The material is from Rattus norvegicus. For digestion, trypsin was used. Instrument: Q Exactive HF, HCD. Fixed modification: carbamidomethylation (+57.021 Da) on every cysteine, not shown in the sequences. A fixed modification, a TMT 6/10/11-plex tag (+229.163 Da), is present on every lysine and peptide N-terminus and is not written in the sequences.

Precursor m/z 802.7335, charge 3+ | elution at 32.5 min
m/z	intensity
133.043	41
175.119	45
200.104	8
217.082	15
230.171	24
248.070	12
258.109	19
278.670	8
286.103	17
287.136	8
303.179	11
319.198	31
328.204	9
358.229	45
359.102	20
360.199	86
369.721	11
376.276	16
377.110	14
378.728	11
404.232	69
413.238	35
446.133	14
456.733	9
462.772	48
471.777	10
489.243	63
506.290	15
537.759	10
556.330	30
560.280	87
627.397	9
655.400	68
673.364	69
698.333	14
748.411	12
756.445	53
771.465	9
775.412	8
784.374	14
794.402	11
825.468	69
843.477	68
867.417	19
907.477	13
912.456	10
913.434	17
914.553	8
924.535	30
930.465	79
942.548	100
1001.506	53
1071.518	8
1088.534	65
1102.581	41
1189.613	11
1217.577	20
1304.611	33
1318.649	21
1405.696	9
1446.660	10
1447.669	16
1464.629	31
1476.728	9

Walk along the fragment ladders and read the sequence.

In neutral form, the 3+ precursor at m/z 802.7335 has a mass of 2405.179 Da.

y-ion series, C-terminus onward, starting at 19.018 (water plus a proton):
y1 175.119: +156.101 = R
y2 303.179: +128.060 = Q
y3 360.199: +57.020 = G
y4 489.243: +129.044 = E
y5 560.280: +71.037 = A
y6 673.364: +113.084 = L/I
y8 930.465: +257.101 = possibly A + W, or C(+57.02) + P, or E + Q
y9 1001.506: +71.041 = A
y10 1088.534: +87.028 = S
y11 1217.577: +129.043 = E
y12 1304.611: +87.034 = S
y13 1464.629: +160.018 = C(+57.02)
Spacing between the final y ion and MH+: 941.56 = residues not identified by this step

b ions in order from the N-terminus, measured from a proton (1.007):
b1 358.229: +357.222 = Q with the terminal +229.16
b3 556.330: +198.101 = possibly P + T
b4 655.400: +99.070 = V
b5 756.445: +101.045 = T
b6 843.477: +87.032 = S
b7 942.548: +99.071 = V
b8 1102.581: +160.033 = C(+57.02)
b9 1189.613: +87.032 = S
b10 1318.649: +129.036 = E
b11 1405.696: +87.047 = S
b12 1476.728: +71.032 = A

Putting the steps together: Q{198.101}VTSVCSESA{257.101}LAEGQR. This is not a full sequence. L = Leu or Ile.

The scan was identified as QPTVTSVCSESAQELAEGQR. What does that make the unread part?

198.101 = PT (calculated 198.100)
257.101 = QE (calculated 257.101)
The peptide's calculated mass is 2405.170 Da.

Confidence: confident
Annotation: immonium C(cam) at 133.04; y1 at 175.12; internal AQ at 200.10; internal SE at 217.08; tag ion at 230.17; internal CS at 248.07; internal QE at 258.11; internal SAQ at 287.14; y2 at 303.18; b1 at 358.23; internal CSE-18 at 359.10; y3 at 360.20; internal CSE at 377.11; y8-18^2 at 456.73; y4 at 489.24; b3 at 556.33; y5 at 560.28; b4 at 655.40; y6 at 673.36; b5 at 756.45; b6-18 at 825.47; b6 at 843.48; y8-18 at 912.46; y8-17 at 913.43; a7 at 914.55; b7-18 at 924.54; y8 at 930.47; b7 at 942.55; y9 at 1001.51; y10-17 at 1071.52; y10 at 1088.53; b8 at 1102.58; b9 at 1189.61; y11 at 1217.58; y12 at 1304.61; b10 at 1318.65; b11 at 1405.70; y13 at 1464.63; b12 at 1476.73